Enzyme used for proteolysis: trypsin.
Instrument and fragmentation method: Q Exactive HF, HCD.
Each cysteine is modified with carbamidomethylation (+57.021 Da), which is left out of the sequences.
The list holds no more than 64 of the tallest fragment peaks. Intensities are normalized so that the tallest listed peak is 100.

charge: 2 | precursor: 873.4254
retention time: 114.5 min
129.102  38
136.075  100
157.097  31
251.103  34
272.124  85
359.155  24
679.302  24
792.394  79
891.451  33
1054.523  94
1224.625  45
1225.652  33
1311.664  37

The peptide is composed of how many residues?
16 amino acid residues.

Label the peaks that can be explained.
129.102: a2
136.075: imm Y
157.097: b2
251.103: int(YS)
272.124: b3
679.302: y6
792.394: y7
891.451: y8
1054.523: y9
1224.625: y11
1311.664: y12

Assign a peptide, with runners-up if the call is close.
GVDYSGLYVLCGSVEK
Reliability: 99%
Competing matches: none found

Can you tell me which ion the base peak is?
m/z: 136.075 | Ion: imm Y | Description: the immonium ion of tyrosine

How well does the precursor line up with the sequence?
Theoretical m/z = 873.4244, thus error = +1.2 ppm.

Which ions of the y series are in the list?
y6, y7, y8, y9, y11 and y12.